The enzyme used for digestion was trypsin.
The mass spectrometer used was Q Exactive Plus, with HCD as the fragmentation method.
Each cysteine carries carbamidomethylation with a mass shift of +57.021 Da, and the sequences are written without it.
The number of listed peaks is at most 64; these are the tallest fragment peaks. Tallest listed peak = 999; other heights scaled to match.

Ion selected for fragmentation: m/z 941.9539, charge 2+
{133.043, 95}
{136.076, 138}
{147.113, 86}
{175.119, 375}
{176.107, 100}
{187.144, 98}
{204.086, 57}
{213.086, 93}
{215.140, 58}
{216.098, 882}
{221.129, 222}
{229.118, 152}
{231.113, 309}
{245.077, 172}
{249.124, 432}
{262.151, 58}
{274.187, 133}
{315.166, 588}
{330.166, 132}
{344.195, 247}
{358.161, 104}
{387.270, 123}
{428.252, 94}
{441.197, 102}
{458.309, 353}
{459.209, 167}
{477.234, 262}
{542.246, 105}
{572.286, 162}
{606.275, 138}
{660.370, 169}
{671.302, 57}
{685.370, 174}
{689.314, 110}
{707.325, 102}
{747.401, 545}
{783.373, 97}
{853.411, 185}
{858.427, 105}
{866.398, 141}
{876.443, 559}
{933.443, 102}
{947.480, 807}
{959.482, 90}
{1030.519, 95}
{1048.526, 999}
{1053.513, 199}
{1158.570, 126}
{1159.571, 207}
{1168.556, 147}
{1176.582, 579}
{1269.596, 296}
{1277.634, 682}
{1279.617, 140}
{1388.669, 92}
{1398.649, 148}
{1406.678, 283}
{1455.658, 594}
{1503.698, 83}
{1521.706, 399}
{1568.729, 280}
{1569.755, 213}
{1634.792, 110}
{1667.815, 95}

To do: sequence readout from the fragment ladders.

Precursor record: m/z 941.9539 | charge 2+ | neutral mass 1881.893 Da.

The y series is read from the C-terminus and starts from water plus a proton (19.018):
y1 175.119: +156.101 = R
y2 274.187: +99.068 = V
y3 387.270: +113.083 = L/I
y4 458.309: +71.039 = A
y6 660.370: +202.061 = tentatively A + M, or D + S, order unknown
y7 747.401: +87.031 = S
y8 876.443: +129.042 = E
y9 947.480: +71.037 = A
y10 1048.526: +101.046 = T
y11 1176.582: +128.056 = Q
y12 1277.634: +101.052 = T
y13 1406.678: +129.044 = E
y14 1521.706: +115.028 = D
y15 1634.792: +113.086 = L/I
What remains between the final y ion and the whole peptide (MH+)? 248.11 = tentatively F + T, order unknown

b ladder, starting at 1.007 for a proton, read from the N-terminus:
b2 249.124: +248.117 = tentatively F + T, order unknown
b4 477.234: +228.110 = tentatively D + L/I, or E + V, or M + P, order unknown
b5 606.275: +129.041 = E
b6 707.325: +101.050 = T

Combined: <gap 248.117>LDETQTAES<gap 202.061>ALVR. These steps give only the mass of each gap. L is written for L/I.

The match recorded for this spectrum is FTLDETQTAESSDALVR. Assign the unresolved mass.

248.117 Da is FT, whose residues add up to 248.116.
202.061 Da is SD, whose residues add up to 202.059.
The whole peptide comes to 1881.896 Da, against 1881.893 measured.

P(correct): 0.99
Peak assignments: 175.119 y1 +R; 274.187 y2 +V; 387.270 y3 +L; 458.309 y4 +A; 660.370 y6 +SD; 747.401 y7 +S; 876.443 y8 +E; 947.480 y9 +A; 1048.526 y10 +T; 1176.582 y11 +Q; 1277.634 y12 +T; 1406.678 y13 +E; 1521.706 y14 +D; 1634.792 y15 +L; 249.124 b2 +FT; 477.234 b4 +LD; 606.275 b5 +E; 707.325 b6 +T; 858.427 y8-H2O; 1030.519 y10-H2O; 1158.570 y11-H2O; 1159.571 y11-NH3; 1388.669 y13-H2O; 1503.698 y14-H2O; 231.113 b2-H2O; 344.195 b3-H2O; 689.314 b6-H2O; 221.129 a2; 933.443 p-NH3++; 187.144 int(TL-CO); 215.140 int(TL); 229.118 int(LD); 245.077 int(DE); 330.166 int(TLD); 358.161 int(LDE); 459.209 int(TLDE)